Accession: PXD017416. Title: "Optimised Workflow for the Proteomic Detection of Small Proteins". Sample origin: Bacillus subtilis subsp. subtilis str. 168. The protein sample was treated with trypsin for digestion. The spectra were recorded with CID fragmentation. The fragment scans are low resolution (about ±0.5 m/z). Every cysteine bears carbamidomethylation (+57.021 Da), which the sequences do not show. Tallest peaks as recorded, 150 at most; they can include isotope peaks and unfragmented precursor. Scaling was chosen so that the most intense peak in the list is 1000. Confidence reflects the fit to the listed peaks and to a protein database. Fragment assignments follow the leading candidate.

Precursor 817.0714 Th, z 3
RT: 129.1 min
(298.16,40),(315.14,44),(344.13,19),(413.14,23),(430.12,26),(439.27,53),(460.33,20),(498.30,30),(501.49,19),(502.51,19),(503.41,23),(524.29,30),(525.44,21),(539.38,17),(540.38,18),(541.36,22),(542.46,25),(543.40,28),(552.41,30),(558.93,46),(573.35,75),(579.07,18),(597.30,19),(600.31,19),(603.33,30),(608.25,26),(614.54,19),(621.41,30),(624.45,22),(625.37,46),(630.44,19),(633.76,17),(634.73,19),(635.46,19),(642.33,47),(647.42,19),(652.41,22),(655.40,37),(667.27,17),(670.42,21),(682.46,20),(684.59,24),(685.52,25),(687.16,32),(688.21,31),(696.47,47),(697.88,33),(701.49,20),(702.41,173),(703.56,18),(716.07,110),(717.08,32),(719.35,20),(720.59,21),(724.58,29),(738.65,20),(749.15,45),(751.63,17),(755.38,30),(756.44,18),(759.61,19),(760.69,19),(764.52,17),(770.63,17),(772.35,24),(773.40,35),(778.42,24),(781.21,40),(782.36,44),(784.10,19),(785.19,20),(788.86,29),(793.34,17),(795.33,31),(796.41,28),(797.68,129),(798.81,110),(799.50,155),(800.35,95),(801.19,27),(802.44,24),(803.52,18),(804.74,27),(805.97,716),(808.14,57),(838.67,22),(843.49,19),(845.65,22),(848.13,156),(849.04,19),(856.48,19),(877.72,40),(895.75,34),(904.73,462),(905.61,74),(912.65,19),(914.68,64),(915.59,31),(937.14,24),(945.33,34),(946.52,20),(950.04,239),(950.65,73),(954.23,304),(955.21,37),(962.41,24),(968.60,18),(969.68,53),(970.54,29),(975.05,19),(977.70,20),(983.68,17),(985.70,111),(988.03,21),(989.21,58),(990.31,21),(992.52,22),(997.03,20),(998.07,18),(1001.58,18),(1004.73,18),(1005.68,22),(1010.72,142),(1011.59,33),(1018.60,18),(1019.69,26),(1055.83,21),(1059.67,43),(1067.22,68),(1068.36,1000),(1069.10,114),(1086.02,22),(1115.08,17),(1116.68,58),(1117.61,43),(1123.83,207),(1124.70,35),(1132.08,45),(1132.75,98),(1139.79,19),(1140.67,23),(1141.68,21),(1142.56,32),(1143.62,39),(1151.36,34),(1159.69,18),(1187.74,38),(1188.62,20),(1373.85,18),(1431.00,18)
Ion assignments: 696.47 [y7] | 1116.68 [y11] | 716.07 [y14++ +GWA] | 797.68 [y15++ +Y] | 848.13 [y16++ +T] | 904.73 [y17++ +L] | 954.23 [y18++ +V] | 1010.72 [y19++ +L] | 1068.36 [y20++ +D] | 315.14 [b2 +WQ] | 430.12 [b3 +D] | 543.40 [b4 +L] | 642.33 [b5 +V] | 755.38 [b6 +L] | 1123.83 [b20++] | 756.44 [b6 13C] | 1117.61 [y11 13C]
Peptide: WQDLVLTYGWAFGSEGNALHGK
Estimated probability: 0.99
Theoretical neutral mass: 2448.1862 Da; Precursor mass error: +2.5 ppm; Bond coverage: 10 of 21; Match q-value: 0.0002; Organism: Bacillus subtilis; Precursor neutral mass: 2448.192 Da; Order taken from the database: W1-Q2, G9-A11, F12-E15, G16-H20, G21-K22